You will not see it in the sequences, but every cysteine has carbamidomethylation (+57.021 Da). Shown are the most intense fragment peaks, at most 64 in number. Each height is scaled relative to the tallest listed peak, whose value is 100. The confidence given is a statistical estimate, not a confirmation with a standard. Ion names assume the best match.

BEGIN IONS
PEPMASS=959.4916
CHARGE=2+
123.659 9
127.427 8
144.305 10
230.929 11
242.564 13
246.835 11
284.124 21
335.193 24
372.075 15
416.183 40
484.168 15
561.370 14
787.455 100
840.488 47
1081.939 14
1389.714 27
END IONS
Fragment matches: 335.193 = y3; 561.370 = y5; 787.455 = y7; 1389.714 = y13; 416.183 = b4; 284.124 = b3-H2O
Rank 1: DSVNISQNSSVPEIISTK (good)
Calculated monoisotopic mass: 1916.9691 Da
Error: -0.2 ppm
Explained intensity: 60%
Bonds covered: 5 of 17
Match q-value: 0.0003

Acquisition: Species listed for the study: Spodoptera frugiperda and Trichoplusia ni. Recorded for this sample: strain: High Five; material: cells; extract: tryptic peptides, high pH reversed-phase prefractionated; method: MaxQuant Andromeda peak list, HCD FTMS. Proteins were digested with trypsin. Processing: isotope clusters collapsed and converted to charge 1; other peaks left as measured.